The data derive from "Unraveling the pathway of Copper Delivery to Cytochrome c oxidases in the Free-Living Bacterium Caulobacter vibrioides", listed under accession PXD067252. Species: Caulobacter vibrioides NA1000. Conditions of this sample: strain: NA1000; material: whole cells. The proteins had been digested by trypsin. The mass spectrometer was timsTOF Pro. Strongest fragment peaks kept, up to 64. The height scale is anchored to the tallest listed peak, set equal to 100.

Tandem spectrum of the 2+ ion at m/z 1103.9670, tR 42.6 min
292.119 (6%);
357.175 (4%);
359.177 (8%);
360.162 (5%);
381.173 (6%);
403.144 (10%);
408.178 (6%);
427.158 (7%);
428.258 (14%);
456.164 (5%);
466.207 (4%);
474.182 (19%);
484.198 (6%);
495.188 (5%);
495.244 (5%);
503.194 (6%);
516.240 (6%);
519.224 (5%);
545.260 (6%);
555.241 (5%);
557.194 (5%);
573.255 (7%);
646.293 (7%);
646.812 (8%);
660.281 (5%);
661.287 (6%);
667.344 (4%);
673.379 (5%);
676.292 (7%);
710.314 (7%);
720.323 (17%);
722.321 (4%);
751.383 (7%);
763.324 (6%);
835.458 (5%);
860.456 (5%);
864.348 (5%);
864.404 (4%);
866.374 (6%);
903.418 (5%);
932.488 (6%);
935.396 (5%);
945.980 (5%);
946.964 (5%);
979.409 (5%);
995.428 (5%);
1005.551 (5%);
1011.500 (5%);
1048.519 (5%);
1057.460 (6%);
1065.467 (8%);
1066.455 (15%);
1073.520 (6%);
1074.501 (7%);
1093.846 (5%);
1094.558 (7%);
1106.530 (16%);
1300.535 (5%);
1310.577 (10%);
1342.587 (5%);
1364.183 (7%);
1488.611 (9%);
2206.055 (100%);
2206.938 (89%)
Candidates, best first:
  TDADAVFGMAYAQAEDDFNR, 90%
PTMs: none | Precursor error: -3.6 ppm | Explained intensity: 29% | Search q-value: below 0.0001 | Protein: Chitooligosaccharide deacetylase (CCNA_01180, A0A0H3C7H9) | Neutral mass: 2205.919 Da | Residues whose order the peaks leave open: T1-D4, G8-A10, A12-Q13, A14-R20
Ion assignments: 403.144 is b4, 456.164 is b5-H2O, 474.182 is b5, 545.260 is a6, 555.241 is b6-H2O, 573.255 is b6, 720.323 is b7, 866.374 is y7, 979.409 is b10, 1065.467 is y9, 2206.938 is prec